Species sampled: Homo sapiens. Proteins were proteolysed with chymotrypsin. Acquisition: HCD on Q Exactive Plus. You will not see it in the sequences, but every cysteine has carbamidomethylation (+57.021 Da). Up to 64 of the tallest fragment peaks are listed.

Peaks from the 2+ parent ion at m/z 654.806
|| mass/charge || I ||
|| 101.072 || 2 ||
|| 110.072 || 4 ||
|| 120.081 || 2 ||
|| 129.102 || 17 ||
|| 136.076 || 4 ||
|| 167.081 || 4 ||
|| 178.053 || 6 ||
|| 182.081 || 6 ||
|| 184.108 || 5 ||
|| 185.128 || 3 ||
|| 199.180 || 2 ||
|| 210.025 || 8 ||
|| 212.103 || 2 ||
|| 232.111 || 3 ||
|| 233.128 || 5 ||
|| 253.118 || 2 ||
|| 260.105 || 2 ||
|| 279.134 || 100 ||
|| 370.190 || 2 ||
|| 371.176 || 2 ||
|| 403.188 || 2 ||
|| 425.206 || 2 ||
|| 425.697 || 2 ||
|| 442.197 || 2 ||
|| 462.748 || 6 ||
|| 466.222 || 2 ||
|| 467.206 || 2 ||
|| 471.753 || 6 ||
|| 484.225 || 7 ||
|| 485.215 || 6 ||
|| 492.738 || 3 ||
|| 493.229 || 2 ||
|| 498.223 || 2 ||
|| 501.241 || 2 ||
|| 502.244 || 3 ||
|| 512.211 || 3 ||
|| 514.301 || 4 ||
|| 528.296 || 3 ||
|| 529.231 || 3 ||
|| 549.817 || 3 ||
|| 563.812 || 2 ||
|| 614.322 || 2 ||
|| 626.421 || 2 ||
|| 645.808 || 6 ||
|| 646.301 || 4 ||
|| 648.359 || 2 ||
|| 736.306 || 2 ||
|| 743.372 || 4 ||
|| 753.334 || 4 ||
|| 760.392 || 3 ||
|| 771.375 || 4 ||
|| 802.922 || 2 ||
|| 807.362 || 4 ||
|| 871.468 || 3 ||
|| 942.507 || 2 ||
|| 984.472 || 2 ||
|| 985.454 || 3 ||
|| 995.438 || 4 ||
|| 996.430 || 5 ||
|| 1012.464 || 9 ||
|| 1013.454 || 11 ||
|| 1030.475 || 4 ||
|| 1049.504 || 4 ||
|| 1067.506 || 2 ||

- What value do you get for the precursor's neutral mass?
  The m/z less the proton mass (1.00728), all multiplied by 2, is 1307.597 Da.

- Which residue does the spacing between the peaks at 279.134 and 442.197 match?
  Observed 163.063, residue mass 163.063, matched to tyrosine (Y).

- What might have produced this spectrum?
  {"QMKNPNGPYPY": 0.99}

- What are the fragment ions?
  182.081: y(1) | 279.134: y(2) | 442.197: y(3) | 807.362: y(7) | 1049.504: y(9) | 260.105: b(2) | 502.244: b(4) | 1030.475: b(9) | 370.190: b(3)-H2O | 371.176: b(3)-NH3 | 485.215: b(4)-NH3 | 753.334: b(7)-NH3 | 425.206: b(8)-H2O++ | 425.697: b(8)-NH3++ | 1012.464: b(9)-H2O | 1013.454: b(9)-NH3 | 101.072: a(1) | 232.111: a(2) | 184.108: int(NP-CO) | 212.103: int(NP) | 136.076: immonium Y